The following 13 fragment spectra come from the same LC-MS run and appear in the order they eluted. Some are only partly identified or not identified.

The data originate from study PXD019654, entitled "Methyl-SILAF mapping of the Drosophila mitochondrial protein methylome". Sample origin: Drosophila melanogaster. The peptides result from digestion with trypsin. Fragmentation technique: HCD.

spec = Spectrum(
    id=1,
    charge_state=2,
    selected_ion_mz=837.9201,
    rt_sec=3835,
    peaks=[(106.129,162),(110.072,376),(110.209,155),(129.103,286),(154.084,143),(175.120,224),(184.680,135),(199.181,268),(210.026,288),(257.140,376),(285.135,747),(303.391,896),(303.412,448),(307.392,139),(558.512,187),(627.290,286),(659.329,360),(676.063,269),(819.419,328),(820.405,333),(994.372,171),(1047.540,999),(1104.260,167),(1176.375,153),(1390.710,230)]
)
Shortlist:
- HFINDPYKPYHSR with an M+1 precursor (prob. 0.85)
Mods: none
Precursor neutral mass: 1673.826 Da (M+1 peak)
Fragment ions:
* 175.120 = y1
* 659.329 = y5
* 1047.540 = y8
* 285.135 = b2
* 627.290 = b5
* 257.140 = a2
* 110.072 = imm. H

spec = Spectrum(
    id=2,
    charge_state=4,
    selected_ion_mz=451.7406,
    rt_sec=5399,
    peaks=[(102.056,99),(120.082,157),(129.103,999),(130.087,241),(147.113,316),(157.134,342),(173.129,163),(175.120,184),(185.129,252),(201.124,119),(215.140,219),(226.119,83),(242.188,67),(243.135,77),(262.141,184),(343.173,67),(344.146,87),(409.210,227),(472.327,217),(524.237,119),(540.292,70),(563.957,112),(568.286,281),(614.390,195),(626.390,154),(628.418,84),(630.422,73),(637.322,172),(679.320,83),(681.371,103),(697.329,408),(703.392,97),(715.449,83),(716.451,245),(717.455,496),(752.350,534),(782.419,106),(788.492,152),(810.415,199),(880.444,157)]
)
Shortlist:
- IEGRPGAELKDLDFDK with an M+1 precursor (prob. 0.99)
Mods: none
Precursor neutral mass: 1802.933 Da (M+1 peak)
Fragment ions:
* 147.113 = y1
* 262.141 = y2
* 409.210 = y3
* 524.237 = y4
* 637.322 = y5
* 752.350 = y6
* 880.444 = y7
* 563.957 = y15+++
* 243.135 = b2
* 681.371 = b7
* 810.415 = b8
* 129.103 = y1-H2O
* 130.087 = y1-NH3
* 215.140 = a2
* 782.419 = a8
* 226.119 = internal PGA
* 343.173 = internal EGR
* 344.146 = internal DLD
* 102.056 = imm. E
* 120.082 = imm. F

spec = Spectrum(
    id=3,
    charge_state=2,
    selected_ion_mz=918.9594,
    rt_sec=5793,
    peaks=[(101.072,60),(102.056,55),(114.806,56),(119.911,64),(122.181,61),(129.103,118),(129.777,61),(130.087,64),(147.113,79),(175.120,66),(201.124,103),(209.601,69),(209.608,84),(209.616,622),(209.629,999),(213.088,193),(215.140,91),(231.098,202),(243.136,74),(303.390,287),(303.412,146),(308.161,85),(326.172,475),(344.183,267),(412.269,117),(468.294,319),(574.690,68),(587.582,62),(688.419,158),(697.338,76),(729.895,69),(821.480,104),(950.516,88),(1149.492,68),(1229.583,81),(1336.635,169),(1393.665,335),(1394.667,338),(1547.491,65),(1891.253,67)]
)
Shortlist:
- ETLVGPC[Carbamidomethyl]EFDYLHKK with an M+1 precursor (prob. 0.99)
Mods: carbamidomethylation on C7
Precursor neutral mass: 1835.904 Da (M+1 peak)
Fragment ions:
* 147.113 = y1
* 412.269 = y3
* 688.419 = y5
* 950.516 = y7
* 1336.635 = y10
* 1393.665 = y11
* 697.338 = y11++
* 231.098 = b2
* 344.183 = b3
* 129.103 = y1-H2O
* 130.087 = y1-NH3
* 213.088 = b2-H2O
* 326.172 = b3-H2O
* 102.056 = a1
* 1394.667 = y11 iso1

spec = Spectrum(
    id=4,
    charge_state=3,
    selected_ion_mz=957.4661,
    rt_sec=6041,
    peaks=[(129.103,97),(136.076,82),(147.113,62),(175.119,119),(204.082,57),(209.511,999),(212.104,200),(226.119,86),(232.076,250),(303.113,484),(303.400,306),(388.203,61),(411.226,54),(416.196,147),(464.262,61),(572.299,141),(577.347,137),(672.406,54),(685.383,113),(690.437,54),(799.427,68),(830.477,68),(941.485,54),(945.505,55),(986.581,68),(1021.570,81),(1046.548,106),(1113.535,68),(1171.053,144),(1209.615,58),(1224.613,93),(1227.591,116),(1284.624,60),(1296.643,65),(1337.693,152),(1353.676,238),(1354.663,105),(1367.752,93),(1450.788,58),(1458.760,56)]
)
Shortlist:
- RAC[Carbamidomethyl]AILNGC[Carbamidomethyl]QGQSVGSYTDSAGLEVVR with an M+2 precursor (prob. 0.65)
- RAC[Carbamidomethyl]AILNGC[Carbamidomethyl]QGQ[Deamidated]SVGSYTDSAGLEVVR with an M+1 precursor (prob. 0.05)
- RAC[Carbamidomethyl]AILNGC[Carbamidomethyl]Q[Deamidated]GQSVGSYTDSAGLEVVR with an M+1 precursor (prob. 0.05)
- RAC[Carbamidomethyl]AILN[Deamidated]GC[Carbamidomethyl]QGQSVGSYTDSAGLEVVR with an M+1 precursor (prob. 0.05)
Precursor neutral mass: 2869.376 Da (M+2 peak)
Fragment ions (top candidate):
* 175.119 = y1
* 672.406 = y6
* 830.477 = y8
* 945.505 = y9
* 1046.548 = y10
* 1209.615 = y11
* 1296.643 = y12
* 1353.676 = y13
* 572.299 = b5
* 685.383 = b6
* 799.427 = b7
* 303.113 = internal AC[Carbamidomethyl]A
* 416.196 = internal AC[Carbamidomethyl]AI
* 136.076 = imm. Y

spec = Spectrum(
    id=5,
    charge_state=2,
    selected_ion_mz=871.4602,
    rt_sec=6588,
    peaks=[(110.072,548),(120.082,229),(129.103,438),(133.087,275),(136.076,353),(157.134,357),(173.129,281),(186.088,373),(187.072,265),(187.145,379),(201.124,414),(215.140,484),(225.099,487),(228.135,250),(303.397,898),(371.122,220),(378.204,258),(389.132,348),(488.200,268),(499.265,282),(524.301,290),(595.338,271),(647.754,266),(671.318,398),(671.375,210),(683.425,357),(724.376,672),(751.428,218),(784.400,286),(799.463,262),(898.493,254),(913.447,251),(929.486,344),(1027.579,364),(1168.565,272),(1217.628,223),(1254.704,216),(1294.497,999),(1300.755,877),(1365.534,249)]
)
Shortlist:
- ADSDVNIDLKGPLINAS (prob. 0.90)
Mods: none
Precursor neutral mass: 1740.906 Da
Termini: one end was not made by the enzyme
Fragment ions:
* 671.375 = y7
* 799.463 = y8
* 1027.579 = y10
* 1254.704 = y12
* 187.072 = b2
* 389.132 = b4
* 488.200 = b5
* 371.122 = b4-H2O

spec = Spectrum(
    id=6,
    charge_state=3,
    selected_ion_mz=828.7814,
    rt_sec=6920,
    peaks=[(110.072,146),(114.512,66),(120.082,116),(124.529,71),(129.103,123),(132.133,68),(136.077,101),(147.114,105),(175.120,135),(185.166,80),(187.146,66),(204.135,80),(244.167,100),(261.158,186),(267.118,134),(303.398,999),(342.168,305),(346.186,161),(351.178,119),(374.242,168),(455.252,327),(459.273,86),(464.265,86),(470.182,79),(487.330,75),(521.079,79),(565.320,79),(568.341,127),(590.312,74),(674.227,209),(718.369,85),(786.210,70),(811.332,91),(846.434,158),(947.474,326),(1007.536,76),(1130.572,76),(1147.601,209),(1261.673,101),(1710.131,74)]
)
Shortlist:
- GGVHITTNKSEVLSLTQQMIGNR with an M+1 precursor (prob. 0.98)
Mods: none
Precursor neutral mass: 2483.322 Da (M+1 peak)
Fragment ions:
* 175.120 = y1
* 346.186 = y3
* 459.273 = y4
* 590.312 = y5
* 718.369 = y6
* 846.434 = y7
* 947.474 = y8
* 1147.601 = y10
* 351.178 = b4
* 464.265 = b5
* 565.320 = b6
* 1130.572 = y10-NH3
* 110.072 = imm. H

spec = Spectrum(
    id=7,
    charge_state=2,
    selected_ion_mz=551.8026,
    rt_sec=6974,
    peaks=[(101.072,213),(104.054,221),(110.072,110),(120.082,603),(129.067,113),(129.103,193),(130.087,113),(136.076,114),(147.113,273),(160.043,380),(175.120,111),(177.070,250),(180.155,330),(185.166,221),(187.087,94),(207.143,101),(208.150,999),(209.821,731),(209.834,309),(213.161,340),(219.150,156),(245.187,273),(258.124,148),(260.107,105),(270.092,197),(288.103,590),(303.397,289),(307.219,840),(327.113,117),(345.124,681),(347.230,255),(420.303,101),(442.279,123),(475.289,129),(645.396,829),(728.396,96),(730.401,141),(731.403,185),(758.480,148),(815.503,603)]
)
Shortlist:
- [Formyl]-MQGLGLQSLK (prob. 0.85)
Mods: formylation on the N-terminus
Precursor neutral mass: 1101.591 Da
Fragment ions:
* 147.113 = y1
* 347.230 = y3
* 475.289 = y4
* 645.396 = y6
* 758.480 = y7
* 815.503 = y8
* 160.043 = b1
* 288.103 = b2
* 345.124 = b3
* 129.103 = y1-H2O
* 130.087 = y1-NH3
* 270.092 = b2-H2O
* 327.113 = b3-H2O
* 260.107 = a2
* 101.072 = imm. Q
* 104.054 = imm. M

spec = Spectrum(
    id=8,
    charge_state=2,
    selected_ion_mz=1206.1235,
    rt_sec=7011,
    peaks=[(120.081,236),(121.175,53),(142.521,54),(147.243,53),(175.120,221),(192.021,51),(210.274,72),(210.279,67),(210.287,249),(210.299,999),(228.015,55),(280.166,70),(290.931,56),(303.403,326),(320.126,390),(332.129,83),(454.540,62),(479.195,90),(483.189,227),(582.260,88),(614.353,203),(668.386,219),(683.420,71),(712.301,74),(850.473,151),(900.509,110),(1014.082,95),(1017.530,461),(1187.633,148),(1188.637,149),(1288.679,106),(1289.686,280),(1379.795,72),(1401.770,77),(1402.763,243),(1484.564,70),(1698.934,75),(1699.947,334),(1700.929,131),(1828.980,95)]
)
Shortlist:
- DGFYVEPTVITGLPHDASVVHR with an M+2 precursor (prob. 0.90)
Mods: none
Precursor neutral mass: 2410.232 Da (M+2 peak)
Fragment ions:
* 175.120 = y1
* 668.386 = y6
* 1017.530 = y9
* 1187.633 = y11
* 1288.679 = y12
* 1401.770 = y13
* 1698.934 = y16
* 320.126 = b3
* 483.189 = b4
* 582.260 = b5
* 120.081 = imm. F
* 1188.637 = y11 iso1
* 1289.686 = y12 iso1
* 1402.763 = y13 iso1
* 1699.947 = y16 iso1

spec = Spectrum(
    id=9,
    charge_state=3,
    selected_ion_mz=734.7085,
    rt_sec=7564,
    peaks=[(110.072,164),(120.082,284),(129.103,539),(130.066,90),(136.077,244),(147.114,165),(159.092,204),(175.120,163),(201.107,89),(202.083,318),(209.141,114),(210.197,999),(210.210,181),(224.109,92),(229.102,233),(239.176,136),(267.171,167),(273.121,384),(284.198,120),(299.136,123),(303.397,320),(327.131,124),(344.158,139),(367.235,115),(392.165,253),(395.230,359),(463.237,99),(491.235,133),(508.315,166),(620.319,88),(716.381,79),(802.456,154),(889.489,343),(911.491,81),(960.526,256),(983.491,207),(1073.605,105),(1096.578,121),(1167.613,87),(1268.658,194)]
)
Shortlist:
- SNAAVPMYVTALNTLDNHAAK with an M+1 precursor (prob. 0.90)
Mods: none
Precursor neutral mass: 2201.104 Da (M+1 peak)
Fragment ions:
* 147.114 = y1
* 983.491 = y9
* 1096.578 = y10
* 1167.613 = y11
* 1268.658 = y12
* 202.083 = b2
* 273.121 = b3
* 344.158 = b4
* 129.103 = y1-H2O
* 327.131 = b4-NH3
* 392.165 = internal PMY
* 491.235 = internal VPMY
* 110.072 = imm. H
* 136.077 = imm. Y

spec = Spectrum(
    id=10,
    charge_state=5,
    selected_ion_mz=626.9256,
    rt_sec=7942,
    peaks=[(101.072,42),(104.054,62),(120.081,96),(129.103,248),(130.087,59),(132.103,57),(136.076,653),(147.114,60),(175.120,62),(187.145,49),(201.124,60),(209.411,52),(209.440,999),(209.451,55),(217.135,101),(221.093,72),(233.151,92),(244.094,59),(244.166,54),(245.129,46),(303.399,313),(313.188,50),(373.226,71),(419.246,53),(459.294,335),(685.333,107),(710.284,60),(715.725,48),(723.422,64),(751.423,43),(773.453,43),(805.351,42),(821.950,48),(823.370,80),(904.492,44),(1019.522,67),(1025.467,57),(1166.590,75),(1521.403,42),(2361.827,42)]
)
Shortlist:
- MQSYAELYGAPFKPAQTLLDMAKDPSKK with an M+2 precursor (prob. 0.90)
Mods: none
Precursor neutral mass: 3129.592 Da (M+2 peak)
Fragment ions:
* 147.114 = y1
* 459.294 = y4
* 773.453 = y7
* 904.492 = y8
* 1019.522 = y9
* 821.950 = y15++
* 710.284 = b6
* 823.370 = b7
* 129.103 = y1-H2O
* 130.087 = y1-NH3
* 805.351 = b7-H2O
* 313.188 = internal PSK
* 373.226 = internal PFK
* 101.072 = imm. Q
* 104.054 = imm. M
* 120.081 = imm. F
* 136.076 = imm. Y

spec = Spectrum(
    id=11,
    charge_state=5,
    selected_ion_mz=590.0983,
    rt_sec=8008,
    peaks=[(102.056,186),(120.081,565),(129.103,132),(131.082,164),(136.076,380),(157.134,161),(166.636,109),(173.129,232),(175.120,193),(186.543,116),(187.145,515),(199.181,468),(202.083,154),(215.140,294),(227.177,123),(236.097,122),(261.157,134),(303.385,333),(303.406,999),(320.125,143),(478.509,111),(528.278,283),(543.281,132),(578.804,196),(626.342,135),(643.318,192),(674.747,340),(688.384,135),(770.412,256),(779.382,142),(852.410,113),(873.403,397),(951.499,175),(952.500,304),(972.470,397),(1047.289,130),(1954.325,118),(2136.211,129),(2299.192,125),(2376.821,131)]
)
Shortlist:
- TIGQQLELSASNFGDVEAIVSC[Carbamidomethyl]HEGKR with an M+1 precursor (prob. 0.85)
Mods: carbamidomethylation on C22
Precursor neutral mass: 2945.455 Da (M+1 peak)
Fragment ions:
* 175.120 = y1
* 626.342 = y5
* 873.403 = y7
* 972.470 = y8
* 543.281 = y9++
* 578.804 = y10++
* 643.318 = y11++
* 852.410 = y15++
* 215.140 = b2
* 528.278 = b5
* 770.412 = b7
* 952.500 = b9-H2O
* 187.145 = a2
* 202.083 = internal SN
* 320.125 = internal FGD
* 102.056 = imm. E
* 120.081 = imm. F

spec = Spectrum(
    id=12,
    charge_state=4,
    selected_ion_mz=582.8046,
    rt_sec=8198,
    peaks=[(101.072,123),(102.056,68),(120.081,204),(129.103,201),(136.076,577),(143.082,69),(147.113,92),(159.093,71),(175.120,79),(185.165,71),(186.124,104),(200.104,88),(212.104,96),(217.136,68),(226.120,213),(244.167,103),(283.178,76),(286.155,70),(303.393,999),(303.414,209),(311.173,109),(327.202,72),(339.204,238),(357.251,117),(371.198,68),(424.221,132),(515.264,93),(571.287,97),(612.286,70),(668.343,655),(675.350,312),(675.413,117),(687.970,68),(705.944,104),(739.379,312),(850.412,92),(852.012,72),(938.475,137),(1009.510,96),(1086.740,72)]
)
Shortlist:
- AGTVWVNTYNVLAAQAPFGGYK with an M+1 precursor (prob. 0.85)
Mods: none
Precursor neutral mass: 2327.189 Da (M+1 peak)
Fragment ions:
* 147.113 = y1
* 424.221 = y4
* 571.287 = y5
* 668.343 = y6
* 739.379 = y7
* 938.475 = y9
* 1009.510 = y10
* 515.264 = b5
* 129.103 = y1-H2O
* 850.412 = y8-NH3
* 212.104 = b3-H2O
* 311.173 = b4-H2O
* 101.072 = a2
* 143.082 = internal AA
* 200.104 = internal AQ
* 286.155 = internal VW
* 327.202 = internal NVL
* 120.081 = imm. F
* 136.076 = imm. Y
* 159.093 = imm. W

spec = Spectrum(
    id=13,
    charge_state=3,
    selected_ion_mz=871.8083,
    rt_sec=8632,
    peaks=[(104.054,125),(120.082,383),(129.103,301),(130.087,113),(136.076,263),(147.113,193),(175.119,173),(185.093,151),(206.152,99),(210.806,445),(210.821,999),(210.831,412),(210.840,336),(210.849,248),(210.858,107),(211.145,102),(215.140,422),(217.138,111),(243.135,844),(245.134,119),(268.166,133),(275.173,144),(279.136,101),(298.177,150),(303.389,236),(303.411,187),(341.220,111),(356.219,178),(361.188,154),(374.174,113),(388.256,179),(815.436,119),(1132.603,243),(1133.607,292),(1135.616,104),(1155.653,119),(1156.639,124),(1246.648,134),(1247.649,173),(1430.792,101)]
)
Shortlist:
- IEIMEFVNFLKNPQQYIDLGAK with an M+3 precursor (prob. 0.85)
Mods: none
Precursor neutral mass: 2612.403 Da (M+3 peak)
Fragment ions:
* 147.113 = y1
* 275.173 = y3
* 388.256 = y4
* 1132.603 = y10
* 1246.648 = y11
* 243.135 = b2
* 356.219 = b3
* 129.103 = y1-H2O
* 130.087 = y1-NH3
* 215.140 = a2
* 361.188 = internal FVN
* 374.174 = internal EIM
* 104.054 = imm. M
* 120.082 = imm. F
* 136.076 = imm. Y
* 1133.607 = y10 iso1
* 1247.649 = y11 iso1